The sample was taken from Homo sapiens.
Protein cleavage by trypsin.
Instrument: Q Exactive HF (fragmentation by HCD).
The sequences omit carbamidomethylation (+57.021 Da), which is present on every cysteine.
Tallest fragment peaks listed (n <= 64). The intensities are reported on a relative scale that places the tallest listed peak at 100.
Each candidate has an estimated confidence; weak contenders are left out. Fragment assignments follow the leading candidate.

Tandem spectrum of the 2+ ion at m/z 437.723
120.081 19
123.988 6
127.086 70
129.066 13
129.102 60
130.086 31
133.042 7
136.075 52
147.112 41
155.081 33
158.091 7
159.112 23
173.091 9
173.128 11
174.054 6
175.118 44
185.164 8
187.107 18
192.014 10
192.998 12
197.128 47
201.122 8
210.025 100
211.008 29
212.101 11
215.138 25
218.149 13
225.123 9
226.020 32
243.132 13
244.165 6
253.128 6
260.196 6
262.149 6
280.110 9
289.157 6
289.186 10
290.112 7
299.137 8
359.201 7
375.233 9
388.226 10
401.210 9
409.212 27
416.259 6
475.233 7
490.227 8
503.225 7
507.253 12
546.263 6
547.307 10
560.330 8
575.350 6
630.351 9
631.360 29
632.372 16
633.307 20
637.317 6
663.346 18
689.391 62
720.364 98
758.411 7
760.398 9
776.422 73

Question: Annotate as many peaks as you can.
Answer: 147.112 y1; 218.149 y2; 289.186 y3; 507.253 y4; 663.346 y6; 720.364 y7; 409.212 y8 2+; 155.081 b2; 212.101 b3; 129.102 y1-H2O; 130.086 y1-NH3; 201.122 y2-NH3; 490.227 y4-NH3; 127.086 a2

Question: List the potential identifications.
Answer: GPGGVW[Dioxidation]AAK - 0.90